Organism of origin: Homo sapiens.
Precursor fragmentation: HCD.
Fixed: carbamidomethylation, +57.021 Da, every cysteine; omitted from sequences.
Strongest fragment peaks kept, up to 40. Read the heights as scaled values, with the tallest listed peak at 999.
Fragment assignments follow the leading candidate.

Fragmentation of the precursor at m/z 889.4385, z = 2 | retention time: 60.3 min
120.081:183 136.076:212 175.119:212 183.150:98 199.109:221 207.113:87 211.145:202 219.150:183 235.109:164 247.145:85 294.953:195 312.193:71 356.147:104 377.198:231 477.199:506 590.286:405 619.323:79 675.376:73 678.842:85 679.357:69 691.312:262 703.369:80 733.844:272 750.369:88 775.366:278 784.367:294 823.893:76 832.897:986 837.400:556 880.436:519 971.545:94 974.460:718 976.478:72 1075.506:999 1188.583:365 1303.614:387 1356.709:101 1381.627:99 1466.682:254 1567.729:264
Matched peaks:
175.119 → y1+ +R
377.198 → y3+ +AM
619.323 → y5+ +LE
750.369 → y6+ +M
837.400 → y7+ +S
974.460 → y8+ +H
1075.506 → y9+ +T
1188.583 → y10+ +I
1303.614 → y11+ +D
1466.682 → y12+ +Y
733.844 → y12++
1567.729 → y13+ +T
784.367 → y13++
832.897 → y14++ +P
211.145 → b2+ +LP
312.193 → b3+ +T
590.286 → b5+ +YD
703.369 → b6+ +I
775.366 → y13-H2O++
823.893 → y14-H2O++
183.150 → a2+
675.376 → a6+
880.436 → precursor-H2O++
199.109 → internal PT
477.199 → internal PTYD
136.076 → imm Y
Best match: LPTYDITHSMLEAMR 99%
PTMs: none; Share of listed intensity explained: 83%; From protein: Protein O-glucosyltransferase 3 (POGLUT3, Q7Z4H8); Protein positions: 273-287; Protein's organism: Homo sapiens; Order not shown by the fragments: L11-E12, A13-M14